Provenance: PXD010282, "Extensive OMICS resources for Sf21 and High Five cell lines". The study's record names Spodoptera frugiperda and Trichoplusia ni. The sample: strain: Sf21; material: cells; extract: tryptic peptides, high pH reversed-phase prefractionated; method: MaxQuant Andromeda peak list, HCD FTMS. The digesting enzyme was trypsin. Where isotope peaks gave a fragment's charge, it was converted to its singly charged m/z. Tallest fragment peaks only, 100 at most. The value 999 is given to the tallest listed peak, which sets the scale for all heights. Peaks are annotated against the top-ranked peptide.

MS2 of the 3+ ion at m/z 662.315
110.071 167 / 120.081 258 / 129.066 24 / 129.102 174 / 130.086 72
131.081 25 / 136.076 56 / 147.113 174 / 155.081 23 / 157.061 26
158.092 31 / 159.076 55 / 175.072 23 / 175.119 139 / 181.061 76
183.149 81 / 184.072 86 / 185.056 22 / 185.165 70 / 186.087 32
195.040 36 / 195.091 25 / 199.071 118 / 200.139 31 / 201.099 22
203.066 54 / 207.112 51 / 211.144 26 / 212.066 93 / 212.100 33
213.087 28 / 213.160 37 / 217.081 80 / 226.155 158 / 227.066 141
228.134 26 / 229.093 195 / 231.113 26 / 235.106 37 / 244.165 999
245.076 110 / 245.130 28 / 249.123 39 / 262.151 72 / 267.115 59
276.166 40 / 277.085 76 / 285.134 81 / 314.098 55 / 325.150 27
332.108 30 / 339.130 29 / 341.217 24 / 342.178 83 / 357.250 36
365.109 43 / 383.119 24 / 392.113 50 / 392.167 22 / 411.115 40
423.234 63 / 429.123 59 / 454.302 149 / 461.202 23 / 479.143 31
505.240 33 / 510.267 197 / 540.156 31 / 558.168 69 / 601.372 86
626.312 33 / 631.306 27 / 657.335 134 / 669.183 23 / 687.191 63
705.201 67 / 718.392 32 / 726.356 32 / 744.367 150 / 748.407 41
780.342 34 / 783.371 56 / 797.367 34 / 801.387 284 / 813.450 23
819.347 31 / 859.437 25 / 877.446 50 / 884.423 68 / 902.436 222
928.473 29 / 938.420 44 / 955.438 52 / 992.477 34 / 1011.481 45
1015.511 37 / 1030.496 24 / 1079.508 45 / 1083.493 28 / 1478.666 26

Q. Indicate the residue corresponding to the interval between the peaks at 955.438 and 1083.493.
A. Spacing 128.055 -> glutamine (Q), residue mass 128.059.

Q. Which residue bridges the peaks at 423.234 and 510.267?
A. The match is serine (S): gap 87.033, residue mass 87.032.

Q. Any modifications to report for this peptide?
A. No, none.

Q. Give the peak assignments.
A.
175.119	y1 +R
276.166	y2 +T
423.234	y3 +F
510.267	y4 +S
657.335	y5 +F
744.367	y6 +S
801.387	y7 +G
902.436	y8 +T
1030.496	y9 +Q
229.093	b2 +NN
342.178	b3 +L
797.367	b7
955.438	b9 +TG
1083.493	b10 +Q
158.092	y1-NH3
726.356	y6-H2O
783.371	y7-H2O
884.423	y8-H2O
1478.666	y14-H2O
212.066	b2-NH3
325.150	b3-NH3
780.342	b7-NH3
201.099	a2
110.071	immonium H
120.081	immonium F

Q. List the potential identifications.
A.
- NNLFHGNTGQTGSFSFTR [99%]

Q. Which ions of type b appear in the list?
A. b2, b3, b7, b9 and b10.

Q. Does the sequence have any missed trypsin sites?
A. There are none.

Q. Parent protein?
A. Protein sly1 homolog (LOC118282112, A0A2H1W8W1, Spodoptera frugiperda), residues 227 to 244.

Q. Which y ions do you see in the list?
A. y1, y2, y3, y4, y5, y6, y7, y8 and y9.